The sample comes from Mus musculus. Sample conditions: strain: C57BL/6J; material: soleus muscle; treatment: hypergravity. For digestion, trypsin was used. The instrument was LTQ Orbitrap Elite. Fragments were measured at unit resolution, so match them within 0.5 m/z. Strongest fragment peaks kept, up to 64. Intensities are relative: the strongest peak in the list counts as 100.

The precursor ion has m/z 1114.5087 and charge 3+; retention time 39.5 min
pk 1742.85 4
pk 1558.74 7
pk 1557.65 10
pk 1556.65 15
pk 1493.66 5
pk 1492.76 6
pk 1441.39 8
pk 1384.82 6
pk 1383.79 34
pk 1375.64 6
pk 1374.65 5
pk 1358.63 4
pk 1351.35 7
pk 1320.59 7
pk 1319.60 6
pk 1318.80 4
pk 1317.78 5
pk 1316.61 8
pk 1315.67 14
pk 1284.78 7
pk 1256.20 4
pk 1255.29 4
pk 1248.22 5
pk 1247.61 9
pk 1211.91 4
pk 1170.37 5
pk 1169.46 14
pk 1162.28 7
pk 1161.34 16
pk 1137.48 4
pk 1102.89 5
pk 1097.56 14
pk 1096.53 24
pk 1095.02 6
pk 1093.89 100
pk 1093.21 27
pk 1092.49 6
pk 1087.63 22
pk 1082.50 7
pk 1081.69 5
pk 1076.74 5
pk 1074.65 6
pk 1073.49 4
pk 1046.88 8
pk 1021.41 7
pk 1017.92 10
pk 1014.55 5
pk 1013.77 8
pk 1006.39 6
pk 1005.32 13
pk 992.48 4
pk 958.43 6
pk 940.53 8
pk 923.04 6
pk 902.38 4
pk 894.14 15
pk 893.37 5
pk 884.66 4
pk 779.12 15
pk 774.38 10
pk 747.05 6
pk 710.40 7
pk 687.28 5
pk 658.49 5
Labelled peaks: 779.12 [y16 2+] | 1556.65 [y16] | 1315.67 [y13] | 1169.46 [y25 2+] | 774.38 [y7] | 1557.65 [y16 iso1] | 1046.88 [y34 3+] | 1316.61 [y13 iso1] | 893.37 [b20 2+] | 687.28 [b8-H2O] | 1255.29 [y27 2+] | 902.38 [y9] | 1742.85 [y18] | 1358.63 [b16]
Putative peptide: GFSGLDGAKGDAGPAGP[+15.9949]KGEPGSP[+15.9949]GENGAP[+15.9949]GQM[+15.9949]GPR, probability 15% or GFSGLDGAKGDAGPAGP[+15.9949]KGEPGSP[+15.9949]GENGAP[+15.9949]GQMGP[+15.9949]R, probability 10% or other, probability 75%